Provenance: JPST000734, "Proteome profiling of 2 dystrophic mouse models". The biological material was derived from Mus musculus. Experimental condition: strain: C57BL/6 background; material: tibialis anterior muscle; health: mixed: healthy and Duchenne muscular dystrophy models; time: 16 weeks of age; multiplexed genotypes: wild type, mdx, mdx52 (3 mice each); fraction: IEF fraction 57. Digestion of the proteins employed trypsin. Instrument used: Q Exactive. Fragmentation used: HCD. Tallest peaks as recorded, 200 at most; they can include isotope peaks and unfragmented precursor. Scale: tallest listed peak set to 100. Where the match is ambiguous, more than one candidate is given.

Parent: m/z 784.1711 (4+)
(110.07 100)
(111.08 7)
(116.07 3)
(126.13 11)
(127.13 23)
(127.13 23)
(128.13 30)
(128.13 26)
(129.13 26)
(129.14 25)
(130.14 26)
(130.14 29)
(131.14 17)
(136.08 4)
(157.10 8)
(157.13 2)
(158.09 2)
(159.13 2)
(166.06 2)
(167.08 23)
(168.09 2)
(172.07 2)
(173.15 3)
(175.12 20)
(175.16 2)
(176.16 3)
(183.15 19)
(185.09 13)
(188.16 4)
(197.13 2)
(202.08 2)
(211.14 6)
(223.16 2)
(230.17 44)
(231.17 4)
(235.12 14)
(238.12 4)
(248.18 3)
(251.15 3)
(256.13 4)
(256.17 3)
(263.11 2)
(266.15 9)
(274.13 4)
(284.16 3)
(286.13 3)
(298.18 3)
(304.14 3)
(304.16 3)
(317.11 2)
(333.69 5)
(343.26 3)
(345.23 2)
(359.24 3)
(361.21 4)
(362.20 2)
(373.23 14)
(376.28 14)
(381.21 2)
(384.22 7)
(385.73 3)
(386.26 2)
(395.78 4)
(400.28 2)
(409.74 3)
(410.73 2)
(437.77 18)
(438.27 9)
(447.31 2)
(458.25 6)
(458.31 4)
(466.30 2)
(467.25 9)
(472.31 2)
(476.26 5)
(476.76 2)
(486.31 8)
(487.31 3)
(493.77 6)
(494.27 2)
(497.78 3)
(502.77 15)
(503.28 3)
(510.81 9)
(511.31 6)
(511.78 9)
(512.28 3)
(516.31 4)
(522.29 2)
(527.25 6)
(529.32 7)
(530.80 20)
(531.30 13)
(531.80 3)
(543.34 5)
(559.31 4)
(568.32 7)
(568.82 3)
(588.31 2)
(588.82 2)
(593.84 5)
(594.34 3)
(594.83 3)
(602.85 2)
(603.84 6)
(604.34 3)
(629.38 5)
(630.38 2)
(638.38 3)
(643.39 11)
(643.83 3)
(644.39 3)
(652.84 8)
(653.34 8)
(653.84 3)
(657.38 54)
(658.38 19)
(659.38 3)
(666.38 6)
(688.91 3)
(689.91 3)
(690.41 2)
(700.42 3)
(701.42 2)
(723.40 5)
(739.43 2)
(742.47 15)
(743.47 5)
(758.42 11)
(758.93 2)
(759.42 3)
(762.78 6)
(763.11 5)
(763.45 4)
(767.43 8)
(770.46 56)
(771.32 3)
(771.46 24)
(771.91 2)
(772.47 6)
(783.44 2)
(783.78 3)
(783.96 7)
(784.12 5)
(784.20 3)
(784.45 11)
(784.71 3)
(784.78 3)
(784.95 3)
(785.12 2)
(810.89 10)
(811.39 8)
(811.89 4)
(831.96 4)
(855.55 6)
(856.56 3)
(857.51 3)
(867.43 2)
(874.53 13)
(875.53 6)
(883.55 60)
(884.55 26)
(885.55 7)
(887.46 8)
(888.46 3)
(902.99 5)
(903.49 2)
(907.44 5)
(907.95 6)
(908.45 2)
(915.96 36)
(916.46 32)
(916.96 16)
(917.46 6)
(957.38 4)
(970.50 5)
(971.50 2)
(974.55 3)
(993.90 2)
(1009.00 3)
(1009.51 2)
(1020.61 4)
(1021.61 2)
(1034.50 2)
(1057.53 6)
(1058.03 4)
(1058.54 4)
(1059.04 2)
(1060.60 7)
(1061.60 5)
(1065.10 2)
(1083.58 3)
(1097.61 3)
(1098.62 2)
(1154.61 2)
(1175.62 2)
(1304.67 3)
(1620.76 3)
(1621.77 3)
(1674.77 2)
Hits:
1. [+229.1629]-E[+14.0157]IGNLLHPSVPISNDEDADNK[+229.1629]VER	90%
Monoisotopic mass: 3132.6457 Da
Precursor error: +3.1 ppm
Cleavages seen: 18 of 23
Protein match: Serine--tRNA ligase, cytoplasmic (Sars1, P26638)
Species: Mus musculus
Ions assigned: 110.07 [immonium H]; 111.08 [immonium H 13C]; 126.13 [reporter]; 127.13 [reporter]; 127.13 [reporter]; 128.13 [reporter]; 128.13 [reporter]; 129.13 [reporter]; 129.14 [reporter]; 130.14 [reporter]; 130.14 [reporter]; 131.14 [reporter]; 157.10 [int. PS-CO]; 158.09 [y1-NH3]; 167.08 [int. PS-H2O]; 168.09 [int. PS-H2O 13C]; 172.07 [int. GN]; 175.12 [y1]; 183.15 [int. PI-CO]; 185.09 [int. PS]; 197.13 [int. VP]; 202.08 [int. SN]; 211.14 [int. PI]; 223.16 [int. LH-CO]; 230.17 [whole tag]; 231.17 [whole tag 13C]; 235.12 [int. HP]; 251.15 [int. LH]; 266.15 [int. PSV-H2O]; 284.16 [int. PSV]; 298.18 [int. PIS]; 304.16 [y2]; 317.11 [int. SND]; 345.23 [a1]; 373.23 [b1]; 381.21 [int. PSVP]; 437.77 [y5 2+]; 438.27 [y5 2+ 13C]; 472.31 [int. NK[+229.1629]]; 486.31 [b2]; 487.31 [b2 13C]; 510.81 [b7 2+]; 511.31 [b7 2+ 13C]; 522.29 [y7-NH3 2+]; 527.25 [int. PISND]; 530.80 [y7 2+]; 531.30 [y7 2+ 13C]; 531.80 [y7 2+ 13C2]; 543.34 [b3]; 588.31 [y8 2+]; 588.82 [y8 2+ 13C]; 593.84 [b9-H2O 2+]; 594.34 [b9-H2O 2+ 13C]; 602.85 [b9 2+]; 629.38 [a4]; 630.38 [a4 13C]; 643.83 [y9-H2O 2+]; 652.84 [y9 2+]; 653.34 [y9 2+ 13C]; 653.84 [y9 2+ 13C2]; 657.38 [b4]; 658.38 [b4 13C]; 659.38 [b4 13C2]; 700.42 [int. NK[+229.1629]VE]; 742.47 [a5]; 743.47 [a5 13C]; 770.46 [b5]; 771.46 [b5 13C]; 772.47 [b5 13C2]; 810.89 [y12 2+]; 811.39 [y12 2+ 13C]; 811.89 [y12 2+ 13C2]; 855.55 [a6]; 856.56 [a6 13C]; 857.51 [y5-NH3]; 867.43 [y13 2+]; 874.53 [y5]; 875.53 [y5 13C]; 883.55 [b6]; 884.55 [b6 13C]; 885.55 [b6 13C2]; 907.44 [y14-NH3 2+]; 907.95 [y14-NH3 2+ 13C]; 908.45 [y14-NH3 2+ 13C2]; 915.96 [y14 2+]; 916.46 [y14 2+ 13C]; 916.96 [y14 2+ 13C2]; 917.46 [y14 2+ 13C3]; 1009.00 [y16 2+]; 1009.51 [y16 2+ 13C]; 1020.61 [b7]; 1021.61 [b7 13C]; 1057.53 [y17 2+]; 1058.03 [y17 2+ 13C]; 1058.54 [y17 2+ 13C2]; 1059.04 [y17 2+ 13C3]; 1060.60 [y7]; 1061.60 [y7 13C]; 1175.62 [y8]; 1304.67 [y9]; 1620.76 [y12]; 1621.77 [y12 13C]